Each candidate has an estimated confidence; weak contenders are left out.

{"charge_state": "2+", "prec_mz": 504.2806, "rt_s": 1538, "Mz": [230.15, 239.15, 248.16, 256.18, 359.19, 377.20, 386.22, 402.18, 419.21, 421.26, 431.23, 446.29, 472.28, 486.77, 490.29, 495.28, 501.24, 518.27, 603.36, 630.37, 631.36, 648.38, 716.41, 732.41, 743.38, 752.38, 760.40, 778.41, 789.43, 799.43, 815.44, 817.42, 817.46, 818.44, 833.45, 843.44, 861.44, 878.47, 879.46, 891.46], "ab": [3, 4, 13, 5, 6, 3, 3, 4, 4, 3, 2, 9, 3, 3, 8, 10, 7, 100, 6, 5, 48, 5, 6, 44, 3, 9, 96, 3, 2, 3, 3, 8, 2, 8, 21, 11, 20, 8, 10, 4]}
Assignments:
y2 +TK: 248.16
y3 +E: 377.20
y4 +I: 490.29
y6 +FD: 752.38
b2 +VR: 256.18
b4 +FD: 518.27
b5 +I: 631.36
b6 +E: 760.40
b7 +T: 861.44
b7^2: 431.23
y2-H2O: 230.15
y3-H2O: 359.19
y4-H2O: 472.28
y7-NH3: 891.46
b2-NH3: 239.15
b3-NH3: 386.22
b4-NH3: 501.24
b6-NH3: 743.38
b7-H2O: 843.44
a5: 603.36
a6: 732.41
a7: 833.45
precursor-H2O^2: 495.28
RFD internal: 419.21
Candidate peptides:
- VRFDIETK | firm
Calculated monoisotopic mass: 1006.5447 Da
Explained intensity: 84%
Bonds covered: 5 of 7
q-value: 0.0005

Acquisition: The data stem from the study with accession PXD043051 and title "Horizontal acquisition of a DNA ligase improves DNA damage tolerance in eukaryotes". The sample under study is from Adineta vaga. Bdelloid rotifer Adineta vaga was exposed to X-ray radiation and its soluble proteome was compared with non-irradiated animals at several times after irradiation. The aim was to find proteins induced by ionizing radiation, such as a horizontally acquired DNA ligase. Conditions of this sample: material: whole animal soluble protein extract. enzyme=trypsin. These spectra were measured on timsTOF Pro.